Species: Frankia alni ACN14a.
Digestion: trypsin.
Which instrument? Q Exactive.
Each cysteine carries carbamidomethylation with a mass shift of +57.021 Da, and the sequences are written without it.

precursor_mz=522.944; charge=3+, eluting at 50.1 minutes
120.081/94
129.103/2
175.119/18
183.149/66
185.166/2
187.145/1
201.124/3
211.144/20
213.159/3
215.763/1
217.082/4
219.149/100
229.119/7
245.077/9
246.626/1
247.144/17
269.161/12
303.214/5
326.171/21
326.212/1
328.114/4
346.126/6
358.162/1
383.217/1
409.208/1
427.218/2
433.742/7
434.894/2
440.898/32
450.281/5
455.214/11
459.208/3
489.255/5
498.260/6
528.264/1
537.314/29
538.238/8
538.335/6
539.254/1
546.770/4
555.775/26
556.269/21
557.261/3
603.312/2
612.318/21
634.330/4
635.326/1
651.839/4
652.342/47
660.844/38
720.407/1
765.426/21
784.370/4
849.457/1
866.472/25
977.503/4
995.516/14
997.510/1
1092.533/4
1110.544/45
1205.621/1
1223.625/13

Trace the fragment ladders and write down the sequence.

At charge 3+, a precursor m/z of 522.944 gives a neutral mass of 1565.810 Da.

Here is the y series, read from the C-terminus and starting from water plus a proton (19.018):
y1 175.119: +156.101 = R
y2 303.214: +128.095 = K
y3 450.281: +147.067 = F
y4 537.314: +87.033 = S
y5 652.342: +115.028 = D
y6 765.426: +113.084 = L/I
y7 866.472: +101.046 = T
y8 995.516: +129.044 = E
y9 1110.544: +115.028 = D
y10 1223.625: +113.081 = L/I
From: last y ion; to: whole peptide (MH+); difference: 343.19 = an open gap

These steps get as far as <gap 343.19>LDETLDSFKR, leaving the gaps open. L is written for L/I.

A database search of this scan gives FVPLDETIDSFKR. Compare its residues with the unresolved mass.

FVP accounts for the 343.19 gap (calc. 343.190).
The peptide's calculated mass is 1565.809 Da.

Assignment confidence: 99%
What each peak is: 175.119 (y1), 303.214 (y2), 450.281 (y3), 537.314 (y4), 269.161 (y4(2+)), 652.342 (y5), 765.426 (y6), 383.217 (y6(2+)), 866.472 (y7), 433.742 (y7(2+)), 995.516 (y8), 498.260 (y8(2+)), 1110.544 (y9), 555.775 (y9(2+)), 1223.625 (y10), 612.318 (y10(2+)), 660.844 (y11(2+)), 440.898 (y11(3+)), 247.144 (b2), 634.330 (y5-H2O), 977.503 (y8-H2O), 489.255 (y8-H2O(2+)), 1092.533 (y9-H2O), 546.770 (y9-H2O(2+)), 1205.621 (y10-H2O), 603.312 (y10-H2O(2+)), 651.839 (y11-H2O(2+)), 219.149 (a2), 183.149 (internal-PL-CO), 201.124 (internal-LD-CO), 211.144 (internal-PL), 217.082 (internal-DE-CO), 229.119 (internal-LD), 245.077 (internal-DE), 326.171 (internal-PLD), 328.114 (internal-DET-H2O), 346.126 (internal-DET), 358.162 (internal-LDE), 455.214 (internal-PLDE), 459.208 (internal-LDET), 120.081 (Imm-F)